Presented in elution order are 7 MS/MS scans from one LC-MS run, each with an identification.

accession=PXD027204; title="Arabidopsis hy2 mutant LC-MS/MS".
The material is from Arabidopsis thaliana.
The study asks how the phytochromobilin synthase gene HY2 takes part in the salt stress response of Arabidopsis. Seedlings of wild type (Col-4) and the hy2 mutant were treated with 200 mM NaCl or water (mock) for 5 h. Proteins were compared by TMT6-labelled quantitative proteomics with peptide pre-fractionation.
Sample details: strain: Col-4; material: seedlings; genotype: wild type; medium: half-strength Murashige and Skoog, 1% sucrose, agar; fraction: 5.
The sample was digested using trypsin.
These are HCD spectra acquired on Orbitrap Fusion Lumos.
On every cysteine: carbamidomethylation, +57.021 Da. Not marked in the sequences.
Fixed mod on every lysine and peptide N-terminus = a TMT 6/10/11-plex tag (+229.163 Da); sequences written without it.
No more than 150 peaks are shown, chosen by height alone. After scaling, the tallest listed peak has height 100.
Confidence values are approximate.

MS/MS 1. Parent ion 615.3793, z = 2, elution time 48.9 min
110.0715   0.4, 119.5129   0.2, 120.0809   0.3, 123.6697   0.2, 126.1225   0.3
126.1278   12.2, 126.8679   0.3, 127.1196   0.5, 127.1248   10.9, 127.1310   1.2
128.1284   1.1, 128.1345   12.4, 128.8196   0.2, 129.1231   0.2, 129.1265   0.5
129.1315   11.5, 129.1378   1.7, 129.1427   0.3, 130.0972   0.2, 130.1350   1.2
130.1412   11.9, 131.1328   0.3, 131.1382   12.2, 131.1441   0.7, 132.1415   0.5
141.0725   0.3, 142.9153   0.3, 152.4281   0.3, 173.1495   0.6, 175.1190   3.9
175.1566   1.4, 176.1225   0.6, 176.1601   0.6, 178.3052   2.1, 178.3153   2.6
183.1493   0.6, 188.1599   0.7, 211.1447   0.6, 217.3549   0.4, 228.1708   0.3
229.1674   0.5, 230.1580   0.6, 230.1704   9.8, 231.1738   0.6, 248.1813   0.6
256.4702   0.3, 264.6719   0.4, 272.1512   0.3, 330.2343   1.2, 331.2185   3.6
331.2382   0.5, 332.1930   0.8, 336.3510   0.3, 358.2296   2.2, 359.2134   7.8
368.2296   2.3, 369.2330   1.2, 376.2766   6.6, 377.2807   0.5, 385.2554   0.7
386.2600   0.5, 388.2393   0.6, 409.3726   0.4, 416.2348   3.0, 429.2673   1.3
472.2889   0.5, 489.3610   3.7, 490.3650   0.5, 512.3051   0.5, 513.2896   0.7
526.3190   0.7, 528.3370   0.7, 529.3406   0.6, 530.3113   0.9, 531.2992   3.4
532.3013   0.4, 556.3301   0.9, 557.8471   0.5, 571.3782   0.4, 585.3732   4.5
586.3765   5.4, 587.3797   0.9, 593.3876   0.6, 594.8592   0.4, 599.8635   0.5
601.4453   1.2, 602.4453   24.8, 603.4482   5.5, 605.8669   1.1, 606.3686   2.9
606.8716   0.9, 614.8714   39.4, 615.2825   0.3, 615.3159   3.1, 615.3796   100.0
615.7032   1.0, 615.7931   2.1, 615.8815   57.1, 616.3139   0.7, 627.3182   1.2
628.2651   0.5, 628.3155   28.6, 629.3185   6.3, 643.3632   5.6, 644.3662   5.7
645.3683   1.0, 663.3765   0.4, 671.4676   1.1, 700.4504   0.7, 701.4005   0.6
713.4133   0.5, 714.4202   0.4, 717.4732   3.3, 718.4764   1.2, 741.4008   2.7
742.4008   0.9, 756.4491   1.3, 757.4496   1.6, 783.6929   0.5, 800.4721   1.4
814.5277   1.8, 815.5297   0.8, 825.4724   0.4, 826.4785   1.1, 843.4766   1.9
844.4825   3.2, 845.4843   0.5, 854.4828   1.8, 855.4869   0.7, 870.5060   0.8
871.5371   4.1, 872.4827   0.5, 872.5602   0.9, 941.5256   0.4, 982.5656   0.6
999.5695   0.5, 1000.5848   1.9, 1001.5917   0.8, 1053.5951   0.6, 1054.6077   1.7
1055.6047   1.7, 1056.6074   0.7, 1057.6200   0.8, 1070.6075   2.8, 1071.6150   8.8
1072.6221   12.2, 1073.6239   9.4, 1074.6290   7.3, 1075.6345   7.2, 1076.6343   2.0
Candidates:
* EGPN(deam)LLK, probability 0.99
PTMs: deamidation on N4
Fragment assignments: reporter (126.1225), reporter (126.1278), reporter (127.1196), reporter (127.1248), reporter (127.1310), reporter (128.1284), reporter (128.1345), reporter (129.1265), reporter (129.1315), reporter (129.1378), reporter (129.1427), reporter (130.1350), reporter (130.1412), reporter (131.1328), reporter (131.1382), reporter (131.1441), reporter+i (132.1415), intact tag (230.1704), intact tag+i (231.1738), a1 (331.2185), b1 (359.2134), y1 (376.2766), y1+i (377.2807), a2 (388.2393), b2 (416.2348), y2 (489.3610), y2+i (490.3650), b3 (513.2896), y3 (602.4453), y3+i (603.4482), p(2+) (615.3796), p(2+)+i (615.8815), b4 (628.3155), b4+i (629.3185), y4-17 (700.4504), y4 (717.4732), y4+i (718.4764), b5 (741.4008), b5+i (742.4008), y5 (814.5277), y5+i (815.5297), b6 (854.4828), b6+i (855.4869)

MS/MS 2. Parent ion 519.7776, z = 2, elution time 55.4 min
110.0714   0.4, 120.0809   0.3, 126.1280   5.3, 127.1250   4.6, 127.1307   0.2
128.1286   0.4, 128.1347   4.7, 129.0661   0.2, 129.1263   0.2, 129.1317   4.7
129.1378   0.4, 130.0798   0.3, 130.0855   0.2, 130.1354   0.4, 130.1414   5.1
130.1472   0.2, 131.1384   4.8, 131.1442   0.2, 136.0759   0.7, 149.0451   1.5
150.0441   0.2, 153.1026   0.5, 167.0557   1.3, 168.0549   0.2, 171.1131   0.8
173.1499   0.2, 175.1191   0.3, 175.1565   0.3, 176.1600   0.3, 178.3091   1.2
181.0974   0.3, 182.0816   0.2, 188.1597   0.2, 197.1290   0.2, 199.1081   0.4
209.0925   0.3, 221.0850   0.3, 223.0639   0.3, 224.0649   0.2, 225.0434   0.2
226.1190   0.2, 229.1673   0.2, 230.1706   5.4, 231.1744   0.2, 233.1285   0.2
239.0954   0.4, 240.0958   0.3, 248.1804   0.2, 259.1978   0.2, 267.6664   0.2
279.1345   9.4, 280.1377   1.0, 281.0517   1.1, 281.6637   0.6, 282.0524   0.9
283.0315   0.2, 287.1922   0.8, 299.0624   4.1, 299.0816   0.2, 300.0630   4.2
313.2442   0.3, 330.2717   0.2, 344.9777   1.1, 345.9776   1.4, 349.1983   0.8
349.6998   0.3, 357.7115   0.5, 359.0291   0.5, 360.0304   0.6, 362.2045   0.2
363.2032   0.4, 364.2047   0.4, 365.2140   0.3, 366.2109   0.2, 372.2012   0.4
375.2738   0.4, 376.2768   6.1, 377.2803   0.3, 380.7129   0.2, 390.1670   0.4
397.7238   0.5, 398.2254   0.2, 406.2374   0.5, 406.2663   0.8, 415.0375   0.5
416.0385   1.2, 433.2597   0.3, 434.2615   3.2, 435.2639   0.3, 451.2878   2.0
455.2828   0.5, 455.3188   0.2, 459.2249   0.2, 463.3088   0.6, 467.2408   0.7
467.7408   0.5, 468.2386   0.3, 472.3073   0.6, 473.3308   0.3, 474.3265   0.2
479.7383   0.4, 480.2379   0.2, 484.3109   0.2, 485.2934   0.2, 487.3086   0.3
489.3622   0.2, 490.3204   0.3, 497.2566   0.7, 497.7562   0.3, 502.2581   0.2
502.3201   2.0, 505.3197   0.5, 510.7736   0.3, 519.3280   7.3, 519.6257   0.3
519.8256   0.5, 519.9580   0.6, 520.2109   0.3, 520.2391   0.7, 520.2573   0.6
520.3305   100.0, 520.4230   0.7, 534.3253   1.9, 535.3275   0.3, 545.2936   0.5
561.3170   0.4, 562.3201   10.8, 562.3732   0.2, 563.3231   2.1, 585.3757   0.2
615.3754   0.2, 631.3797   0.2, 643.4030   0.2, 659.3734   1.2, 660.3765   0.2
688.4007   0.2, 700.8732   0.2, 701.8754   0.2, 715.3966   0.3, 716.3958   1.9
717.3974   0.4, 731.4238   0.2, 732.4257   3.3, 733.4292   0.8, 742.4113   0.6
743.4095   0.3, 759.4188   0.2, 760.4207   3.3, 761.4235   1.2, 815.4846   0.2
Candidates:
* GFQPTPY, probability 0.95
PTMs: only the fixed ones
Fragment assignments: F immonium (120.0809), reporter (126.1280), reporter (127.1250), reporter (127.1307), reporter (128.1286), reporter (128.1347), reporter (129.1263), reporter (129.1317), reporter (129.1378), reporter (130.1354), reporter (130.1414), reporter (130.1472), reporter (131.1384), reporter (131.1442), Y immonium (136.0759), y1 (182.0816), intact tag (230.1706), intact tag+i (231.1744), a1 (259.1978), y2 (279.1345), y2+i (280.1377), b1 (287.1922), a2 (406.2663), b2 (434.2615), b2+i (435.2639), y4-18 (459.2249), p-18(2+) (510.7736), a3 (534.3253), a3+i (535.3275), b3-17 (545.2936), b3 (562.3201), b3+i (563.3231), a4 (631.3797), b4 (659.3734), b4+i (660.3765), a5 (732.4257), a5+i (733.4292), b5-18 (742.4113), b5-18+i (743.4095), b5 (760.4207), b5+i (761.4235)

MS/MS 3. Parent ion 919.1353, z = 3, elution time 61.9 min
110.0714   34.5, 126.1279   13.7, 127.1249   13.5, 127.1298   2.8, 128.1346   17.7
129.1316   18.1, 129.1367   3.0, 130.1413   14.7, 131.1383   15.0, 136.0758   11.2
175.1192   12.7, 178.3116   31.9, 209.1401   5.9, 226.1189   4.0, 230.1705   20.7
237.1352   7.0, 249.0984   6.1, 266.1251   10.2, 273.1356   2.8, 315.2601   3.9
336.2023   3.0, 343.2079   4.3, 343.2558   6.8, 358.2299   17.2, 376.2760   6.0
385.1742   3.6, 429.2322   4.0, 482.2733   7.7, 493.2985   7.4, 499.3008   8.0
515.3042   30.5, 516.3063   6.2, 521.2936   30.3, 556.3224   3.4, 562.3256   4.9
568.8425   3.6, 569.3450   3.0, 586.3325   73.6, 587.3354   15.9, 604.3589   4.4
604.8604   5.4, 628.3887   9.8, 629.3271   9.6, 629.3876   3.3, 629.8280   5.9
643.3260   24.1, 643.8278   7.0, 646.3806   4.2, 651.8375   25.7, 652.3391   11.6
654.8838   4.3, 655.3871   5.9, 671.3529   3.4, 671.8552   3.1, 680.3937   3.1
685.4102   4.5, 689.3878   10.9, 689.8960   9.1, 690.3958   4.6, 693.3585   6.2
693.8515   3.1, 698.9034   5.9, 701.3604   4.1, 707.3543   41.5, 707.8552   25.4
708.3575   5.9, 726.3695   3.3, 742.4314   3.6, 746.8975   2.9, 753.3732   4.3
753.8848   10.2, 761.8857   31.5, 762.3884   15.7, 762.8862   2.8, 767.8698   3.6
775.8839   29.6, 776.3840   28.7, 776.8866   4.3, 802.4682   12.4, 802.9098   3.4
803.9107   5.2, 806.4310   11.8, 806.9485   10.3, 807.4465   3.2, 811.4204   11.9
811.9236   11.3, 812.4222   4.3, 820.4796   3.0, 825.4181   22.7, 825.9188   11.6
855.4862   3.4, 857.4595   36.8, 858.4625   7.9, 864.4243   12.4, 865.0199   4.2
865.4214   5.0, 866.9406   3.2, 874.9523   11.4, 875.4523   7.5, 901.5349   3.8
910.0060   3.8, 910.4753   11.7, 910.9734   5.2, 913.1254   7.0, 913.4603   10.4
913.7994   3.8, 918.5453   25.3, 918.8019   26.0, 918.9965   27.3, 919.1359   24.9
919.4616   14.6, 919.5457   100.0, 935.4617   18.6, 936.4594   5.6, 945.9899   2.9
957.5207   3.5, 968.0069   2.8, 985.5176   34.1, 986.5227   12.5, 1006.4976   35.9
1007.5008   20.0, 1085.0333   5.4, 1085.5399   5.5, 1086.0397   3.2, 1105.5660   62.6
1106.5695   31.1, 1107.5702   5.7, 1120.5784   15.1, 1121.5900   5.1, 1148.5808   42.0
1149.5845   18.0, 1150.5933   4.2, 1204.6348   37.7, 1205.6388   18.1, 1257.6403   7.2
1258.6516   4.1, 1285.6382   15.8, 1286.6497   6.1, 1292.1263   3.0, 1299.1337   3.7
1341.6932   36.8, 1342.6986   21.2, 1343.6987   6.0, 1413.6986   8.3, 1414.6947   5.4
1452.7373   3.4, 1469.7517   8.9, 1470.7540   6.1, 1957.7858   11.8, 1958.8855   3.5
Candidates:
* LGDIGGDQYHQHVVAAYDSPQVR via the M+1 peak, probability 0.99
PTMs: only the fixed ones; Taxon: Arabidopsis thaliana
Fragment assignments: H immonium (110.0714), reporter (126.1279), reporter (127.1249), reporter (127.1298), reporter (128.1346), reporter (129.1316), reporter (129.1367), reporter (130.1413), reporter (131.1383), Y immonium (136.0758), y1 (175.1192), int. HV-28 (209.1401), int. PQ (226.1189), intact tag (230.1705), int. HV (237.1352), int. HQ (266.1251), a1 (315.2601), int. HVV (336.2023), b1 (343.2558), y4-17 (482.2733), y4 (499.3008), b3 (515.3042), b3+i (516.3063), y5 (586.3325), y5+i (587.3354), b4 (628.3887), b4+i (629.3876), b10(2+) (643.3260), b10(2+)+i (643.8278), y12(2+) (671.3529), y12(2+)+i (671.8552), b5 (685.4102), y6 (701.3604), b11(2+) (707.3543), b11(2+)+i (707.8552), b11(2+)+2i (708.3575), y13-18(2+) (726.3695), b6 (742.4314), b12(2+) (775.8839), b12(2+)+i (776.3840), b12(2+)+2i (776.8866), y14(2+) (803.9107), b13(2+) (825.4181), b13(2+)+i (825.9188), b7 (857.4595), b7+i (858.4625), y7 (864.4243), y7+i (865.4214), b14(2+) (874.9523), b14(2+)+i (875.4523), b15(2+) (910.4753), b15(2+)+i (910.9734), p-17(3+) (913.1254), p-17(3+)+i (913.4603), p-17(3+)+2i (913.7994), p(3+) (918.8019), p(3+)+i (919.1359), y8 (935.4617), y8+i (936.4594), b16(2+) (945.9899), a8 (957.5207), b8 (985.5176), b8+i (986.5227), y9 (1006.4976), y9+i (1007.5008), b18(2+) (1085.0333), b18(2+)+i (1085.5399), b18(2+)+2i (1086.0397), y10 (1105.5660), y10+i (1106.5695), y10+2i (1107.5702), b9 (1148.5808), b9+i (1149.5845), b9+2i (1150.5933), y11 (1204.6348), y11+i (1205.6388), a10 (1257.6403), a10+i (1258.6516), b10 (1285.6382), b10+i (1286.6497), y12 (1341.6932), y12+i (1342.6986), y12+2i (1343.6987), b11 (1413.6986), b11+i (1414.6947), y13-17 (1452.7373), y13 (1469.7517), y13+i (1470.7540)

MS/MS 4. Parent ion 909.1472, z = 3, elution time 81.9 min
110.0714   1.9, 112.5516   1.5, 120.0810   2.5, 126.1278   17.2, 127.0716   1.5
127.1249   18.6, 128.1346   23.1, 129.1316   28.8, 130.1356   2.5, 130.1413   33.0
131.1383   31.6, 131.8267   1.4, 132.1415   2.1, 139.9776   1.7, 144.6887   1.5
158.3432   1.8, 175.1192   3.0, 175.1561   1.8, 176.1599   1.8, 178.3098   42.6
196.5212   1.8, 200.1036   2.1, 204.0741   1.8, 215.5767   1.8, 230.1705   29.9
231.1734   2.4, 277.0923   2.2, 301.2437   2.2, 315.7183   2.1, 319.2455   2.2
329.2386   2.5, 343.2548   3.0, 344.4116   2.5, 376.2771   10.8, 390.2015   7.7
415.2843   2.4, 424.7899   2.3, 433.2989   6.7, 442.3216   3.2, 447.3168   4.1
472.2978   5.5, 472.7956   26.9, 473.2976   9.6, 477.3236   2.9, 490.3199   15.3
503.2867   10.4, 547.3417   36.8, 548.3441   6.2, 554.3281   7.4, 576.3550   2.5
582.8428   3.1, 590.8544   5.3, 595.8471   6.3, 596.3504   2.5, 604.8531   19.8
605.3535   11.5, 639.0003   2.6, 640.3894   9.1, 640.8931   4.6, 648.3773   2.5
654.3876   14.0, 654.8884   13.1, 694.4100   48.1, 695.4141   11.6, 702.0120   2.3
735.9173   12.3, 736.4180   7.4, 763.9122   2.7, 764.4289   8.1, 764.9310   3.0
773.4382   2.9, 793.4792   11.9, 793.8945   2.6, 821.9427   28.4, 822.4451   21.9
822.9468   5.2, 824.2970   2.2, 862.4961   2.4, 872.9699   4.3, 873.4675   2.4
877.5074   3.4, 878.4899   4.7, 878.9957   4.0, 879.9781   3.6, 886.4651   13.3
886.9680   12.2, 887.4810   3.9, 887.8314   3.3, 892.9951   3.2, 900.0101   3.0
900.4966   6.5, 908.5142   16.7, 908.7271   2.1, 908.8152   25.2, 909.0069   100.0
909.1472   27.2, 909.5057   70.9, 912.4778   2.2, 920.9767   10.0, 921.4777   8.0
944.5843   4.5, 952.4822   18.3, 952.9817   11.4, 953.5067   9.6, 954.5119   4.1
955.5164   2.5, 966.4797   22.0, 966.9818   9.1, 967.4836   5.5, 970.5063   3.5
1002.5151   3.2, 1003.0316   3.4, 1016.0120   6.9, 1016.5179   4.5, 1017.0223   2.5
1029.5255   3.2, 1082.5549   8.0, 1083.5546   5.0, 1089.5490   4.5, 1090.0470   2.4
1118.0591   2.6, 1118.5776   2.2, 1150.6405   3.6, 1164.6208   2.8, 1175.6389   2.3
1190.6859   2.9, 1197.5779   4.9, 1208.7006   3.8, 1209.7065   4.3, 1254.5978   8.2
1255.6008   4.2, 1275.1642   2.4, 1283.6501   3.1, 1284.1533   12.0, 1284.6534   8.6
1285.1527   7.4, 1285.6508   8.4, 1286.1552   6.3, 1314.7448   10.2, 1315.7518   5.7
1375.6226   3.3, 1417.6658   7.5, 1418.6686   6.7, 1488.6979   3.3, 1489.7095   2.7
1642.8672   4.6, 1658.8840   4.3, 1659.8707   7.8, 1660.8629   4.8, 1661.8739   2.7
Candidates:
* IEKDYTVYGDECVFGGGK via the M+1 peak, probability 0.99
PTMs: only the fixed ones
Fragment assignments: F immonium (120.0810), reporter (126.1278), reporter (127.1249), reporter (128.1346), reporter (129.1316), reporter (130.1356), reporter (130.1413), reporter (131.1383), reporter+i (132.1415), intact tag (230.1705), intact tag+i (231.1734), b1 (343.2548), y1 (376.2771), b3(2+) (415.2843), y2 (433.2989), b2 (472.2978), b4(2+) (472.7956), b4(2+)+i (473.2976), y3 (490.3199), y4 (547.3417), y4+i (548.3441), b5(2+) (554.3281), b6-18(2+) (595.8471), b6-18(2+)+i (596.3504), b6(2+) (604.8531), b6(2+)+i (605.3535), b7(2+) (654.3876), b7(2+)+i (654.8884), y5 (694.4100), y5+i (695.4141), b8(2+) (735.9173), b8(2+)+i (736.4180), b9(2+) (764.4289), b9(2+)+i (764.9310), y6 (793.4792), b10(2+) (821.9427), b10(2+)+i (822.4451), b10(2+)+2i (822.9468), b11(2+) (886.4651), b11(2+)+i (886.9680), p(3+) (908.8152), p(3+)+i (909.1472), b4 (944.5843), y7 (953.5067), y7+i (954.5119), y7+2i (955.5164), b12(2+) (966.4797), b12(2+)+i (966.9818), b12(2+)+2i (967.4836), b13(2+) (1016.0120), b13(2+)+i (1016.5179), b13(2+)+2i (1017.0223), y8 (1082.5549), y8+i (1083.5546), b14(2+) (1089.5490), b14(2+)+i (1090.0470), b15(2+) (1118.0591), b6-18 (1190.6859), y9 (1197.5779), b6 (1208.7006), b6+i (1209.7065), y10 (1254.5978), y10+i (1255.6008), y11 (1417.6658), y11+i (1418.6686), b10 (1642.8672)

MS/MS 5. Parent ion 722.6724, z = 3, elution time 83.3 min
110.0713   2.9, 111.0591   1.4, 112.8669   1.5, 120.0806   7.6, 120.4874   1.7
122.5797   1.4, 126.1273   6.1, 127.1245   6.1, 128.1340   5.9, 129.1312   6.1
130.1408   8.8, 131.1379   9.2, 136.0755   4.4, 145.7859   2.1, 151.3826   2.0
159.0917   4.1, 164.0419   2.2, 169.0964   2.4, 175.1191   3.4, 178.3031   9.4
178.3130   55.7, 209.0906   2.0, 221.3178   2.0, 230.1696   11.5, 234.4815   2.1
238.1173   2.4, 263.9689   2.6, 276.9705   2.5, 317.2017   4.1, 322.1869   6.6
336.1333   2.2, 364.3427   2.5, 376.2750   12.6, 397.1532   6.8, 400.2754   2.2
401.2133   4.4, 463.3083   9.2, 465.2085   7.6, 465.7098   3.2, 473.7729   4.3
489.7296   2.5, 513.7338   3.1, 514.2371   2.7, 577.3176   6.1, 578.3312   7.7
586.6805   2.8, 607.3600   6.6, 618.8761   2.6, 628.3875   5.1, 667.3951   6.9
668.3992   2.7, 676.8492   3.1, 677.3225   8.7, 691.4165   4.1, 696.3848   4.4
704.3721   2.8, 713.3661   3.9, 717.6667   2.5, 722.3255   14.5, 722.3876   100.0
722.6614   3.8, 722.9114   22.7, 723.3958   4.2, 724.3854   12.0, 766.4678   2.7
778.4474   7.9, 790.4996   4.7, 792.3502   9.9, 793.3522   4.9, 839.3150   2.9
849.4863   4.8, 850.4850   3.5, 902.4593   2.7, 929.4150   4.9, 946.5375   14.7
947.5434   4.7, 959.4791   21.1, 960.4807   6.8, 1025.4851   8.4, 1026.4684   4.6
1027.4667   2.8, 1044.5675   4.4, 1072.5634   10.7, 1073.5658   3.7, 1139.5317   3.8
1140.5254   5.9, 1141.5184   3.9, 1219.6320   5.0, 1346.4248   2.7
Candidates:
* SPYFWDNPHDFEPER via the M+1 peak, probability 0.99
PTMs: only the fixed ones
Fragment assignments: H immonium (110.0713), F immonium (120.0806), reporter (126.1273), reporter (127.1245), reporter (128.1340), reporter (129.1312), reporter (130.1408), reporter (131.1379), Y immonium (136.0755), W immonium (159.0917), y1 (175.1191), intact tag (230.1696), b1 (317.2017), y3 (401.2133), y7(2+) (465.2085), y7(2+)+i (465.7098), y8(2+) (513.7338), y8(2+)+i (514.2371), b3 (577.3176), y5 (677.3225), b4 (724.3854), y6 (792.3502), y6+i (793.3522), y7 (929.4150), b6 (1025.4851), y8 (1026.4684), y8+i (1027.4667), b7 (1139.5317), b7+i (1140.5254)

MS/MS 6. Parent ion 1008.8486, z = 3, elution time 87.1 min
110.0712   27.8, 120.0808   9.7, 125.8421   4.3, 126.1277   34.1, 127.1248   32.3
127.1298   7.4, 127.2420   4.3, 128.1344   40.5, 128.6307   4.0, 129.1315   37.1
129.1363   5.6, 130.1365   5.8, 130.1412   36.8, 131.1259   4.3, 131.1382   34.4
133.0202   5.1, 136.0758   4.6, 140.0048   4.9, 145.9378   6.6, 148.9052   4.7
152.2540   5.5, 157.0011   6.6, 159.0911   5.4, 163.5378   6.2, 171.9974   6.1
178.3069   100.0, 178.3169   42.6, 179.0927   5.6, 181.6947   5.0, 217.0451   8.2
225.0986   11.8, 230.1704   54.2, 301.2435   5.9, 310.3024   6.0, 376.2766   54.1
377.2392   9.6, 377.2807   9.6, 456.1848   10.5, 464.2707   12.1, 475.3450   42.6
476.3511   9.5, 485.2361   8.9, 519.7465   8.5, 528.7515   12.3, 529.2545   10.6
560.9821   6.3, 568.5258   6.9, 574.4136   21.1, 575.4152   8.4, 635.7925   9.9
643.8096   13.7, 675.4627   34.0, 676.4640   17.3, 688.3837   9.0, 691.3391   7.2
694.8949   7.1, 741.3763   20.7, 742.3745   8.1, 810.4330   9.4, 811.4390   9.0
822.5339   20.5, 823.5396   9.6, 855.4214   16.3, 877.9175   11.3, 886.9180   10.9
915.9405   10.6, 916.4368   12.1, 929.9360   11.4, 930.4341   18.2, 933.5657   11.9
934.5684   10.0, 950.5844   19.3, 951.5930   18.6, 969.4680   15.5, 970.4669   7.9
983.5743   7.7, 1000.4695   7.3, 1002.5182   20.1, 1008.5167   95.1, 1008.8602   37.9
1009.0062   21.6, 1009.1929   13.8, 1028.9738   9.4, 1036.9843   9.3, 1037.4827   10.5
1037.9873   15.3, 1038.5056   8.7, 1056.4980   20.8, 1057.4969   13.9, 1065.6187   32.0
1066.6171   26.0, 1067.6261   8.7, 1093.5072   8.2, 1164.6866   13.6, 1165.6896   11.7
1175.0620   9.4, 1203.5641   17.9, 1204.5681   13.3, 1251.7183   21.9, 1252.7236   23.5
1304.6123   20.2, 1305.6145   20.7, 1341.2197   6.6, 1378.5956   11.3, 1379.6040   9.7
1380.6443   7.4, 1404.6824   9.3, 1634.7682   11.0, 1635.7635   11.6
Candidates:
* FSNYNNSFTVGSSHSVDQFTVVK via the M+2 peak, probability 0.99
PTMs: only the fixed ones; Taxon: Arabidopsis thaliana
Fragment assignments: H immonium (110.0712), F immonium (120.0808), reporter (126.1277), reporter (127.1248), reporter (127.1298), reporter (128.1344), reporter (129.1315), reporter (129.1363), reporter (130.1365), reporter (130.1412), reporter (131.1382), Y immonium (136.0758), int. SH (225.0986), intact tag (230.1704), y1 (376.2766), b1 (377.2392), y1+i (377.2807), b2 (464.2707), y2 (475.3450), y2+i (476.3511), y3 (574.4136), y3+i (575.4152), y4 (675.4627), y4+i (676.4640), y10(2+) (694.8949), b4 (741.3763), b4+i (742.3745), y13(2+) (810.4330), y5 (822.5339), y5+i (823.5396), b5 (855.4214), b15(2+) (929.9360), b15(2+)+i (930.4341), y6-17 (933.5657), y6-17+i (934.5684), y6 (950.5844), y6+i (951.5930), b6 (969.4680), b6+i (970.4669), p-17(3+) (1002.5182), b17(2+) (1036.9843), b17(2+)+i (1037.4827), b17(2+)+2i (1037.9873), b7 (1056.4980), b7+i (1057.4969), y7 (1065.6187), y7+i (1066.6171), y7+2i (1067.6261), y8 (1164.6866), y8+i (1165.6896), b8 (1203.5641), b8+i (1204.5681), y9 (1251.7183), y9+i (1252.7236), b9 (1304.6123), b9+i (1305.6145), b13 (1634.7682), b13+i (1635.7635)

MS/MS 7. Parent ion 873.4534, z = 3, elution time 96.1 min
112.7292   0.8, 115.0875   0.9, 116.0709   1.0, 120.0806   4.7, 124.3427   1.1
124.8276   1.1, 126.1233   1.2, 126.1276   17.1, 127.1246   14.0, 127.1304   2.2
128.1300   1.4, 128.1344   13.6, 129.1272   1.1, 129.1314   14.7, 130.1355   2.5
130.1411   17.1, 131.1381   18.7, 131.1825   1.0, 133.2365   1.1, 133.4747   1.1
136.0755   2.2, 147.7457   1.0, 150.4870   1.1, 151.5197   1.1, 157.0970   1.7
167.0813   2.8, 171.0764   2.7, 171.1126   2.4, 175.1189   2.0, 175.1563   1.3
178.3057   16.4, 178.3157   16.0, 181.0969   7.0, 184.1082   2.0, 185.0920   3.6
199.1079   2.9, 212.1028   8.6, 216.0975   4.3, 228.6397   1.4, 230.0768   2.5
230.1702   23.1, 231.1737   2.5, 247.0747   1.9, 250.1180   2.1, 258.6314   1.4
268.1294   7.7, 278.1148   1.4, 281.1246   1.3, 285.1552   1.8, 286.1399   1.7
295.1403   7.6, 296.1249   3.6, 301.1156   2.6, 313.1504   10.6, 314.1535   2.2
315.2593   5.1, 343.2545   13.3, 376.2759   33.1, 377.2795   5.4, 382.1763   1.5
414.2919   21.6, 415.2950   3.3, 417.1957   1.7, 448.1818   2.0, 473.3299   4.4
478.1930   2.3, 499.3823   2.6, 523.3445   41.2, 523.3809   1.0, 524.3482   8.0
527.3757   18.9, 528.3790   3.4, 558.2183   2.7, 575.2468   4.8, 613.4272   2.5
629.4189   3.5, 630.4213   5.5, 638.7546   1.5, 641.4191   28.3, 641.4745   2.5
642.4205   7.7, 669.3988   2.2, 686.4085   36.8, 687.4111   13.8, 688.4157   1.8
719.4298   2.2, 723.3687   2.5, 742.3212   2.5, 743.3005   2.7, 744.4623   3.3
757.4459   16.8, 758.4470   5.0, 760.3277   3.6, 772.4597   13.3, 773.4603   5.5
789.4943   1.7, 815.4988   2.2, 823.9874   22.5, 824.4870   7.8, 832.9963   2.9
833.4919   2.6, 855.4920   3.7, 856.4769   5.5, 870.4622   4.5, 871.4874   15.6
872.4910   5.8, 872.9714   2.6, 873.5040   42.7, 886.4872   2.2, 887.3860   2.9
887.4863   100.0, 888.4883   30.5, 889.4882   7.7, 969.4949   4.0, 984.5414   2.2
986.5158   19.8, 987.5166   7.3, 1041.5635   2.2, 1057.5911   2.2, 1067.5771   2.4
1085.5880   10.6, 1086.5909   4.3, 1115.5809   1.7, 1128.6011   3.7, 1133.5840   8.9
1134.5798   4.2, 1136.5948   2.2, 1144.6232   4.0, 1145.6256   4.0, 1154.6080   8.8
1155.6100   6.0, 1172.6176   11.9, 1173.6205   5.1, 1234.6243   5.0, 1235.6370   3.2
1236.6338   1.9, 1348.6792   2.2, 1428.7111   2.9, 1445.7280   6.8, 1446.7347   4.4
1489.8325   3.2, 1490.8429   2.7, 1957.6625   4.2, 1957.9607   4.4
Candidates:
* IAINMDPTSPNTFDNAYFK via the M+1 peak, probability 0.99
PTMs: only the fixed ones
Fragment assignments: F immonium (120.0806), reporter (126.1233), reporter (126.1276), reporter (127.1246), reporter (127.1304), reporter (128.1300), reporter (128.1344), reporter (129.1272), reporter (129.1314), reporter (130.1355), reporter (130.1411), reporter (131.1381), Y immonium (136.0755), int. SP-28 (157.0970), int. SP-18 (167.0813), int. PT-28 (171.1126), int. PT-18 (181.0969), int. PN-28 (184.1082), int. SP (185.0920), int. PT (199.1079), int. PN (212.1028), int. NT (216.0975), int. DN (230.0768), intact tag (230.1702), intact tag+i (231.1737), int. MD (247.0747), int. PTS-18 (268.1294), int. PTS (286.1399), int. PNT-18 (295.1403), int. DNA (301.1156), int. PNT (313.1504), int. PNT+i (314.1535), a1 (315.2593), b1 (343.2545), y1 (376.2759), y1+i (377.2795), int. AYF (382.1763), b2 (414.2919), b2+i (415.2950), int. FDNA (448.1818), int. NTFD (478.1930), a3 (499.3823), y2 (523.3445), y2+i (524.3482), b3 (527.3757), b3+i (528.3790), int. PNTFD (575.2468), a4 (613.4272), b4 (641.4191), b4+i (642.4205), y3 (686.4085), y3+i (687.4111), y3+2i (688.4157), y10(2+) (723.3687), a5 (744.4623), y4 (757.4459), y4+i (758.4470), b5 (772.4597), b5+i (773.4603), b6-17 (870.4622), y5 (871.4874), y5+i (872.4910), b6 (887.4863), b6+i (888.4883), b6+2i (889.4882), y6-17 (969.4949), b7 (984.5414), y6 (986.5158), y6+i (987.5166), a8 (1057.5911), b8-18 (1067.5771), b8 (1085.5880), b8+i (1086.5909), y7-18 (1115.5809), y7 (1133.5840), y7+i (1134.5798), a9 (1144.6232), a9+i (1145.6256), b9-18 (1154.6080), b9-18+i (1155.6100), b9 (1172.6176), b9+i (1173.6205), y8 (1234.6243), y8+i (1235.6370), y8+2i (1236.6338), y9 (1348.6792), y10-17 (1428.7111), y10 (1445.7280), y10+i (1446.7347)